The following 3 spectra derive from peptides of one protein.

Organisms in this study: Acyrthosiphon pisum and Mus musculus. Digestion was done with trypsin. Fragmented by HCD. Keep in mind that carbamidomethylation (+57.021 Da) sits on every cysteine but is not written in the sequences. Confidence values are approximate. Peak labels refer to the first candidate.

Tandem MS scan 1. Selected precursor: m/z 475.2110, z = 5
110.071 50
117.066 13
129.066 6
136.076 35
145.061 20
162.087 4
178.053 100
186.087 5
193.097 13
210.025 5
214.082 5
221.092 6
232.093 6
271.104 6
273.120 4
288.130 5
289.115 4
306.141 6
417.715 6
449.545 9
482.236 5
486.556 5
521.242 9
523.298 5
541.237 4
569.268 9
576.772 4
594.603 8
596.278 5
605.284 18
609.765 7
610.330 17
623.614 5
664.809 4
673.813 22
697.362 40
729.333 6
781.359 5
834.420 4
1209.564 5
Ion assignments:
523.298: y4
610.330: y5 +S
697.362: y6 +S
834.420: y7 +H
417.715: y7^2
576.772: y11^2
1209.564: y12 +G
605.284: y12^2
673.813: y13^2 +H
449.545: y13^3
781.359: y15^2 +SQ
521.242: y15^3
594.603: y17^3 +GY
623.614: y18^3 +S
145.061: b2 +SG
232.093: b3 +S
289.115: b4 +G
596.278: y12-H2O^2
664.809: y13-H2O^2
729.333: y14-NH3^2
214.082: b3-H2O
271.104: b4-H2O
117.066: a2
186.087: int. GQ
193.097: int. GY-CO
221.092: int. GY
273.120: int. SGQ
110.071: immonium H
136.076: immonium Y
Best match: SGSGQSSGYSQHGSGSSHSSGYRK [firm]

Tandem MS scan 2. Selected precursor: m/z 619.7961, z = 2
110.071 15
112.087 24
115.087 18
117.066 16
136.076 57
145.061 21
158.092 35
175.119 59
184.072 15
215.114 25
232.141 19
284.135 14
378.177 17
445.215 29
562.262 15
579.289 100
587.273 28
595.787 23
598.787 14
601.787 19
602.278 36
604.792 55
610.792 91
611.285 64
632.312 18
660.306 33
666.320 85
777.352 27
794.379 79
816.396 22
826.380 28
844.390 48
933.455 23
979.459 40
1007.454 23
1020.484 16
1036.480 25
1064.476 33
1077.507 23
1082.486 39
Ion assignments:
175.119: y1 +R
232.141: y2 +G
579.289: y5 +PSY
666.320: y6 +S
794.379: y7 +Q
145.061: b2 +GS
445.215: b5 +GSR
660.306: b7 +QS
844.390: b9 +PS
1007.454: b10 +Y
1064.476: b11 +G
158.092: y1-NH3
215.114: y2-NH3
378.177: y3-NH3
562.262: y5-NH3
777.352: y7-NH3
933.455: y8-NH3
1020.484: y9-NH3
1077.507: y10-NH3
184.072: b3-H2O
826.380: b9-H2O
117.066: a2
632.312: a7
816.396: a9
979.459: a10
1036.480: a11
610.792: precursor-H2O^2
611.285: precursor-NH3^2
112.087: immonium R-NH3
136.076: immonium Y
Best match: GSGSRQSPSYGR [firm]

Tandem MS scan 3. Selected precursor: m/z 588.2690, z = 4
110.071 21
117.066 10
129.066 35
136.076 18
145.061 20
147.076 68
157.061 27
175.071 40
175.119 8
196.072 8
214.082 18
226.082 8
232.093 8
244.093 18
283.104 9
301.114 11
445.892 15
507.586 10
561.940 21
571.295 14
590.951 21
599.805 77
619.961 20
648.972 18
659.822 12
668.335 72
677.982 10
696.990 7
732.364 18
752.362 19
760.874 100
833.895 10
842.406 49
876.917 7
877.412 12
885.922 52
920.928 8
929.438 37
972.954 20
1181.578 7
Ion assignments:
175.119: y1 +R
571.295: y11^2
599.805: y12^2 +G
668.335: y13^2 +H
445.892: y13^3
732.364: y14^2 +Q
760.874: y15^2 +G
507.586: y15^3
842.406: y16^2 +Y
561.940: y16^3
885.922: y17^2 +S
590.951: y17^3
929.438: y18^2 +S
619.961: y18^3
972.954: y19^2 +S
648.972: y19^3
677.982: y20^3 +S
696.990: y21^3 +G
175.071: b2 +SS
1181.578: y12-NH3
659.822: y13-NH3^2
752.362: y15-NH3^2
833.895: y16-NH3^2
876.917: y17-H2O^2
877.412: y17-NH3^2
920.928: y18-NH3^2
157.061: b2-H2O
244.093: b3-H2O
301.114: b4-H2O
147.076: a2
117.066: int. SG-CO
145.061: int. SG
214.082: int. SSG-H2O
232.093: int. SSG
110.071: immonium H
136.076: immonium Y
Best match: SSSGSSSSYGQHGSGSRQSLGHGR [firm]

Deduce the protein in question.
Hornerin (HRNR, Q86YZ3, Homo sapiens).